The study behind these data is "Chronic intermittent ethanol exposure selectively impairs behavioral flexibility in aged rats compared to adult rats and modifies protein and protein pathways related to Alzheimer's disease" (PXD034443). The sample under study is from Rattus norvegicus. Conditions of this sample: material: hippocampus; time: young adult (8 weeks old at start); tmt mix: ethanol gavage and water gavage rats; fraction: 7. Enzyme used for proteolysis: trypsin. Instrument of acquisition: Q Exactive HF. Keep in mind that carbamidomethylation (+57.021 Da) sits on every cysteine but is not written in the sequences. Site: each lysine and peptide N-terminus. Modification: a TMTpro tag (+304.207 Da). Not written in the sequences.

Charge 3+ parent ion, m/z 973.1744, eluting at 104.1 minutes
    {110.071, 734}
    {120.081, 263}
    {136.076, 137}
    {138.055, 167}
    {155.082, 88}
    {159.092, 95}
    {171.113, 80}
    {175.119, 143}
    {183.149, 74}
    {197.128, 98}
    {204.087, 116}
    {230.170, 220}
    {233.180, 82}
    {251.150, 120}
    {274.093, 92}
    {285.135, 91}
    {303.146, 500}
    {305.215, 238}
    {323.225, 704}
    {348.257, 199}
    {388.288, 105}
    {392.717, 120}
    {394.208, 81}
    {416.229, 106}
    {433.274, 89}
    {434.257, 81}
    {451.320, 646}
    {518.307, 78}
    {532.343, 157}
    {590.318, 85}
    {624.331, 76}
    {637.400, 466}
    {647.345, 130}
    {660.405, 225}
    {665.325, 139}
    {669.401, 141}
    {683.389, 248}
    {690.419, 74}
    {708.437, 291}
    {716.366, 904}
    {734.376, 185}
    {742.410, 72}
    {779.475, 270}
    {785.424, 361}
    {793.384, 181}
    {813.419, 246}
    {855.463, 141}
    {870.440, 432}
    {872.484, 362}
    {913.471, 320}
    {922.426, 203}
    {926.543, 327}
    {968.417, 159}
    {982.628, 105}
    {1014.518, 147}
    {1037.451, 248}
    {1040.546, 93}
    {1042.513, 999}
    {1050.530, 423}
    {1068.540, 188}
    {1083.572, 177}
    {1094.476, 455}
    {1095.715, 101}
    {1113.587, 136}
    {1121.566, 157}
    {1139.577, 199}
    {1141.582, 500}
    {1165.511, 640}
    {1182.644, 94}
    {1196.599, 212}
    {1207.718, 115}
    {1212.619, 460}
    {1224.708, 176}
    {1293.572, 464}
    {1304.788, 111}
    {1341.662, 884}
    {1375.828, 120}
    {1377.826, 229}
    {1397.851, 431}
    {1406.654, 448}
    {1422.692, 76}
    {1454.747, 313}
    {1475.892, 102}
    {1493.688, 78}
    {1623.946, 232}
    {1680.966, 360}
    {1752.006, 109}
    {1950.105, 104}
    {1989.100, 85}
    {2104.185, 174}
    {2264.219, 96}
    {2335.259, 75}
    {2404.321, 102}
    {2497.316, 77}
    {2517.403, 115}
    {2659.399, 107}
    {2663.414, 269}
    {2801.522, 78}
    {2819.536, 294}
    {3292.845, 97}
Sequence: EACQEDGAQISTVGQLFAAWK (almost certain, 99%)
Monoisotopic mass: 2916.4937 Da
Error: +2.6 ppm
Share of listed intensity explained: 25%
Bonds covered: 16 of 20
Protein match: Hyaluronan and proteoglycan link protein 3 (Hapln3, A0ABK0LSK9)
Protein positions: 425-445
Species: Rattus norvegicus
Measured neutral mass: 2916.501 Da
Order taken from the database: A2-C3, T12-V13, G14-L16
Peak assignments: 120.081 immonium F, 159.092 immonium W, 305.215 whole tag, 434.257 b1, 451.320 y1, 637.400 y2, 665.325 b3, 708.437 y3, 779.475 y4, 793.384 b4, 922.426 b5, 926.543 y5, 1037.451 b6, 1094.476 b7, 1165.511 b8, 1224.708 y8, 1293.572 b9, 1406.654 b10, 1493.688 b11